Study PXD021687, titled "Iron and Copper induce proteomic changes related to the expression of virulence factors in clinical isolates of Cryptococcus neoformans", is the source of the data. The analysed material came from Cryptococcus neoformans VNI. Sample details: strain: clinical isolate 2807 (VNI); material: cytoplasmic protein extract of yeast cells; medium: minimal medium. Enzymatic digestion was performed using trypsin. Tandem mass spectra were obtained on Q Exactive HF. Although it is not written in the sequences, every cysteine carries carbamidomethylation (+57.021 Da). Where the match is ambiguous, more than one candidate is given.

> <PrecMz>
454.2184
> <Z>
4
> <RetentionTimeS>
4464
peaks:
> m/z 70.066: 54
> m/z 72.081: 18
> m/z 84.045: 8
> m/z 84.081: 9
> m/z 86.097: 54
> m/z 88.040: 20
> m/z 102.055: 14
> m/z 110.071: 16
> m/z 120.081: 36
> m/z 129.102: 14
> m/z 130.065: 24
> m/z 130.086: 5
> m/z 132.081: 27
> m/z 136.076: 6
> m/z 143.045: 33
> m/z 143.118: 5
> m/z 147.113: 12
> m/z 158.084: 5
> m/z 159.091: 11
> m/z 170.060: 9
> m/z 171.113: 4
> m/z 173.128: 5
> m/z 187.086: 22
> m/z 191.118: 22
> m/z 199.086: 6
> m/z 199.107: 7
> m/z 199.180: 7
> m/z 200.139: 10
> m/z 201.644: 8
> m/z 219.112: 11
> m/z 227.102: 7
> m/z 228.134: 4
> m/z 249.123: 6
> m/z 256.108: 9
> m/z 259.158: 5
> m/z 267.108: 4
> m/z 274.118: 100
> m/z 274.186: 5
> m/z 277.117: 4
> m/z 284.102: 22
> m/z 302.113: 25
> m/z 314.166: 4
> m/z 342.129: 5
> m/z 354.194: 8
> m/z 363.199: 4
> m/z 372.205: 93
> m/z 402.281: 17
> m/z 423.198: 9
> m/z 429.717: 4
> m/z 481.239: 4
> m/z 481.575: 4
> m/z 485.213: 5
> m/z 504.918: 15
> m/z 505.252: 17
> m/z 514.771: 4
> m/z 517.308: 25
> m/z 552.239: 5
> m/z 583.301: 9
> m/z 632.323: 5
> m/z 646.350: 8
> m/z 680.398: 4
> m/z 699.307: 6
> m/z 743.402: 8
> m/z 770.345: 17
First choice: DWAFEHGIDPEDVRK (very strong, 99%)
Elemental formula: C81H116N22O26
Matched intensity: 77%
Bond coverage: 10 of 14
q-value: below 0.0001
Protein match: Phosphoketolase (CNAG_06923, J9VR37)
Species: Cryptococcus neoformans
Precursor neutral mass: 1812.844 Da
Fragment assignments:
- 274.118: a2
- 372.205: y6 2+
- 70.066: P immonium
- 86.097: L/I immonium
- 120.081: F immonium
- 302.113: b2
- 517.308: y4
- 191.118: internal-AF-CO
- 284.102: b2-H2O
- 88.040: a1
- 72.081: V immonium
- 402.281: y3
- 505.252: y13 3+ M+1
- 110.071: H immonium
- 504.918: y13 3+
- 129.102: y1-H2O
- 102.055: E immonium
- 147.113: y1
- 159.091: W immonium
- 219.112: internal-AF
- 84.081: K-NH3 immonium
- 423.198: internal-HGID
- 583.301: y10 2+
- 84.045: E-H2O immonium
- 201.644: y3 2+
- 646.350: y5
- 743.402: y6
- 227.102: internal-PE
- 199.107: internal-PE-CO
- 249.123: internal-FE-CO
- 143.118: internal-GI-CO
- 485.213: internal-AFEH
- 130.086: y1-NH3
- 259.158: y4 2+
- 342.129: internal-DPE
- 277.117: internal-FE
- 514.771: y9 2+
- 481.575: y12 3+ M+1
- 363.199: y6-H2O 2+
- 481.239: y12 3+
- 267.108: internal-EH
- 429.717: y7 2+
- 171.113: internal-GI